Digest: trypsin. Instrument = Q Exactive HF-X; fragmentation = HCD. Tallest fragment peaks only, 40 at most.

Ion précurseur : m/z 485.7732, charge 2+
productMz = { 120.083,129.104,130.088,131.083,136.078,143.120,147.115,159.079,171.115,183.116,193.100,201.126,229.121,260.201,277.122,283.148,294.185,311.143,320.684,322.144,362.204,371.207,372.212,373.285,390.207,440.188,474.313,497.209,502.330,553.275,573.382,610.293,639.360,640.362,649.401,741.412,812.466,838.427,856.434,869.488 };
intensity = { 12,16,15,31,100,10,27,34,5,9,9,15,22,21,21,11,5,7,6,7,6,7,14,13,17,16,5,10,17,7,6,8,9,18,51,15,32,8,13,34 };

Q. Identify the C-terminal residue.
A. Lysine (K)

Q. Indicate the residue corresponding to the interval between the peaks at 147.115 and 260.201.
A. The difference is 113.086, which corresponds to leucine or isoleucine (L/I), residue mass 113.084.

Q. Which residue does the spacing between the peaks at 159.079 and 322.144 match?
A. The gap equals 163.065 and corresponds to tyrosine (Y), which has a residue mass of 163.063.

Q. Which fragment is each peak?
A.
120.083 imm. F
129.104 y1-H2O
130.088 y1-NH3
131.083 a2
136.078 imm. Y
147.115 y1
159.079 b2
260.201 y2
277.122 internal-FE
283.148 internal-YF-CO
311.143 internal-YF
322.144 b3
373.285 y3
390.207 internal-FEI
440.188 internal-YFE
497.209 internal-GYFE
502.330 y4
553.275 internal-YFEI
649.401 y5
812.466 y6
869.488 y7

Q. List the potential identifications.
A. TGYFEIIK [99%]

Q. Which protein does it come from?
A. L-lactate permease (lctP, A0A2X0QCT8, Brochothrix thermosphacta), residues 97 to 104; it is shared, with other genes numbering 1.